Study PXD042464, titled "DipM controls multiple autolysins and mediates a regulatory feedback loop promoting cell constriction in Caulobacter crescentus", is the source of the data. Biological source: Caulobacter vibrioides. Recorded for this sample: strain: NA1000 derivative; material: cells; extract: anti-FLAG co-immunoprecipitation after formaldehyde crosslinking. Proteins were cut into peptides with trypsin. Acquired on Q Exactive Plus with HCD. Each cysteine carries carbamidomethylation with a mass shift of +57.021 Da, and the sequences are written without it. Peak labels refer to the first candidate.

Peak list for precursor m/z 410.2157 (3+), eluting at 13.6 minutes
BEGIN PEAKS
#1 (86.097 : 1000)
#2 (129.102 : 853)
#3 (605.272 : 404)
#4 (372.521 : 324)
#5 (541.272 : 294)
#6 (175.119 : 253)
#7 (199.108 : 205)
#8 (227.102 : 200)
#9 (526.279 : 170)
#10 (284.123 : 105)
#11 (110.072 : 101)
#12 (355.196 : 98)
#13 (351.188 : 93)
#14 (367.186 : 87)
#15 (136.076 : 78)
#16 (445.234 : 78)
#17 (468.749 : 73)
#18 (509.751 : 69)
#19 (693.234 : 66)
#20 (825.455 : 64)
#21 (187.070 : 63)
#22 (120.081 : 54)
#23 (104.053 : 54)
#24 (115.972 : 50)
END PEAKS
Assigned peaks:
  175.119 y1
  605.272 y5
  367.186 y6++
  445.234 y8++
  509.751 y9++
  372.521 y10+++
  541.272 y5-CH4SO
  825.455 y8-CH4SO
  187.070 internal EG
  199.108 internal PE-CO
  227.102 internal PE
  284.123 internal PEG
  86.097 imm(L/I)
  104.053 imm(M)
Interpretation: LPEGVKPAM(+15.99)DR, 0.99
Mods: oxidation on M9
Elemental formula: C52H89N15O17S
Precursor mass error: -2.3 ppm
Bond coverage: 6 of 10
From protein: Large ribosomal subunit protein bL25 (rplY, B8GZU9)
Precursor neutral mass: 1227.625 Da